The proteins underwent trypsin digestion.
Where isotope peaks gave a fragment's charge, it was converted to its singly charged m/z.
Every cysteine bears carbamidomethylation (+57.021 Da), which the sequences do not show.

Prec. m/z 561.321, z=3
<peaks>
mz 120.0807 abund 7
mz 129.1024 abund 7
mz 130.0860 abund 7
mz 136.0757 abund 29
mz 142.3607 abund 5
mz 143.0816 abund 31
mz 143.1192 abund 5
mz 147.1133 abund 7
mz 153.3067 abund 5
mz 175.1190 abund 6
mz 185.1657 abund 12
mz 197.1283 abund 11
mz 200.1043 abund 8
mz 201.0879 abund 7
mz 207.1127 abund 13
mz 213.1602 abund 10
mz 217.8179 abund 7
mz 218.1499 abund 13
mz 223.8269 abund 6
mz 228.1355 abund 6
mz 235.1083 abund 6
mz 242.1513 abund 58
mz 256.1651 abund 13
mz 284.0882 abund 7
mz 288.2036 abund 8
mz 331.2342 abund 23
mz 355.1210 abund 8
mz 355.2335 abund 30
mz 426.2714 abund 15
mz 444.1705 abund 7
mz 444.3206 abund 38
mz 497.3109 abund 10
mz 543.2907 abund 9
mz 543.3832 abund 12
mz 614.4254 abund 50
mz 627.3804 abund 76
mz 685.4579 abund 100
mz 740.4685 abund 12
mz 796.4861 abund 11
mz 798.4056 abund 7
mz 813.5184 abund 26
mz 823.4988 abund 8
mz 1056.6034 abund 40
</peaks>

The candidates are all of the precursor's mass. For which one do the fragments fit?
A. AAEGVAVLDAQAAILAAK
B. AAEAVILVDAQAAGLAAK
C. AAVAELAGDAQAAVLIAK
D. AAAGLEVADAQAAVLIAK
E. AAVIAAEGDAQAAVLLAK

Candidate E.

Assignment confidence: 99%
Peak labels:
y7 685.4579
b3 242.1513
y6 614.4254
y11 1056.6034
y4 444.3206
b2 143.0816
b4 355.2335
y8 813.5184
y3 331.2342
b5 426.2714
internal IAA 256.1651
y2 218.1499
y5 543.3832
internal VI-CO 185.1657
y8-NH3 796.4861
b6 497.3109
internal VI 213.1602
internal AQ 200.1043
b9 798.4056
internal AE 201.0879
y1-H2O 129.1024
y1 147.1133
y1-NH3 130.0860